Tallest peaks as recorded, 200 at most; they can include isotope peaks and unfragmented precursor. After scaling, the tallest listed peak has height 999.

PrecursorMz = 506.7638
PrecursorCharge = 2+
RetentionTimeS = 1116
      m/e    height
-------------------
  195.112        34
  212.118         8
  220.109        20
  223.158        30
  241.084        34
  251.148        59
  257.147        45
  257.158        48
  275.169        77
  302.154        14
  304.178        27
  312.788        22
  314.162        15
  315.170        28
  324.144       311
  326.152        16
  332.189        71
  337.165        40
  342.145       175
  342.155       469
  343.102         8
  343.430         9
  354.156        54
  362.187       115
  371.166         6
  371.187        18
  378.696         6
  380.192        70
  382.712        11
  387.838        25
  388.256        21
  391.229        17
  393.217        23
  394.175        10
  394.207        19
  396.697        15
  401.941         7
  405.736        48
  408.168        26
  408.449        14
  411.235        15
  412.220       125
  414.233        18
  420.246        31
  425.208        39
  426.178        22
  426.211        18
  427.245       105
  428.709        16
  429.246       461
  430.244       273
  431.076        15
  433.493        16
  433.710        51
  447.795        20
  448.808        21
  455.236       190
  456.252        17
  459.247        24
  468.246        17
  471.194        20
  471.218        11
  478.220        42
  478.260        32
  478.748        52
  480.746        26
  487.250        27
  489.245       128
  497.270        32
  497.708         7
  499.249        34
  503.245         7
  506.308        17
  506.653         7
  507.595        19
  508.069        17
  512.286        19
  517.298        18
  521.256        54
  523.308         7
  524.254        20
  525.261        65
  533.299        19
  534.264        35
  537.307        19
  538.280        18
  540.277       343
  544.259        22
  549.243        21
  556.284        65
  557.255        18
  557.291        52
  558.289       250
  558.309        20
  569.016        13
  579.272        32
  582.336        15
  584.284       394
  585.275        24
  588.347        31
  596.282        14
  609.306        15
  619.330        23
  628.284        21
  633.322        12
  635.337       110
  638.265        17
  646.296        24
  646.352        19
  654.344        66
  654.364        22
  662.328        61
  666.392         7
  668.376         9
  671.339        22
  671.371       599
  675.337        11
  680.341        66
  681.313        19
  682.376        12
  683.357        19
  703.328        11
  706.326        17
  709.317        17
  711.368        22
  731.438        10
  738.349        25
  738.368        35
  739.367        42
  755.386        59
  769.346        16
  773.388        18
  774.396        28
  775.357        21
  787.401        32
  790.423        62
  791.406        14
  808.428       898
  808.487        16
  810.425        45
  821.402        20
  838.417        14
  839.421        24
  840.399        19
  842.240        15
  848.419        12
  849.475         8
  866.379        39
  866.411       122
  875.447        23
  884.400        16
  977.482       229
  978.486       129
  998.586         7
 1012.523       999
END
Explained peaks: y2 at 275.169, y3 at 332.189, y4 at 429.246, y5 at 558.289, y6 at 671.371, y7 at 808.428, y8^2+ at 478.260, b3 at 342.155, b4 at 455.236, b5 at 584.284, b7 at 738.349, b8 at 866.411, b8^2+ at 433.710, y3-NH3 at 315.170, y4-H2O at 411.235, y4-NH3 at 412.220, y5-H2O at 540.277, y6-NH3 at 654.344, y7-H2O at 790.423, y7-NH3 at 791.406, b3-H2O at 324.144, b8-H2O at 848.419, a3 at 314.162, a4 at 427.245, a5 at 556.284, a8 at 838.417, precursor at 1012.523, internal HL at 251.148, internal HLE at 380.192
First choice: GFHLEPGQK [99%]
Modified residues: none | Calculated mass: 1011.5138 Da | Error: -0.7 ppm | Backbone bonds with an ion: 8 of 8 | Protein: Orotate phosphoribosyltransferase (pyrE, B8H621) | Position in protein: 103-111

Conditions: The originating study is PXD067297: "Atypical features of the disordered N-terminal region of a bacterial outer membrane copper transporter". Species sampled: Caulobacter vibrioides NA1000. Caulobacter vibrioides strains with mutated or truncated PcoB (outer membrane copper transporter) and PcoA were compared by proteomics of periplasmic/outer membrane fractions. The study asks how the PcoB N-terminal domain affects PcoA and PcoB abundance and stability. Recorded for this sample: strain: NA1000; medium: PYE. The proteins were cleaved with trypsin. Analysis was carried out on timsTOF Pro.